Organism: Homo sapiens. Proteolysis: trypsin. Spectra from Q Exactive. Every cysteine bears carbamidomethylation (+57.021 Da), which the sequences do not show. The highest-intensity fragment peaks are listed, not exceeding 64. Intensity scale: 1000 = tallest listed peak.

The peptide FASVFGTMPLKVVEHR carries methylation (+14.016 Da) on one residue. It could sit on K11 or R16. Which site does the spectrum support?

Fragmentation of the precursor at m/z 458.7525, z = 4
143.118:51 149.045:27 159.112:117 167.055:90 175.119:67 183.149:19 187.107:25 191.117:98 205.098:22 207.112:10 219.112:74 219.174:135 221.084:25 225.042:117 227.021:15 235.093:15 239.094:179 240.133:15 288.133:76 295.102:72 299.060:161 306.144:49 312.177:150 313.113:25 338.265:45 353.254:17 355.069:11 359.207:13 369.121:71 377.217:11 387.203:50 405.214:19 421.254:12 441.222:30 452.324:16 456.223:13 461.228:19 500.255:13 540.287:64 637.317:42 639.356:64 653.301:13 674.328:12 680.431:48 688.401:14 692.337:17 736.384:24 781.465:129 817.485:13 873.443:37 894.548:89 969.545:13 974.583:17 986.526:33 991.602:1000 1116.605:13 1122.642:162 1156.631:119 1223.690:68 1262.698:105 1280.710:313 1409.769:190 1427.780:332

Localized to K11: FASVFGTMPLK(me)VVEHR. Take y1 at 175.119, y2 at 312.177 and y5 at 639.356: this evidence fits K11 and not R16.

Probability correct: 90%
Annotated peaks: int. SV-28 (159.112), y1 (175.119), int. SV (187.107), a2 (191.117), int. FG (205.098), b2 (219.112), b3-18 (288.133), b3 (306.144), y2 (312.177), int. PLK(me) (353.254), a4 (377.217), b4-18 (387.203), b4 (405.214), y3 (441.222), int. PLK(me)V (452.324), y4 (540.287), y5 (639.356), int. PLK(me)VVE (680.431), b7-18 (692.337), y6 (781.465), y7 (894.548), y8-17 (974.583), y8 (991.602), y9 (1122.642), y10 (1223.690), y11-18 (1262.698), y11 (1280.710), y12-18 (1409.769), y12 (1427.780)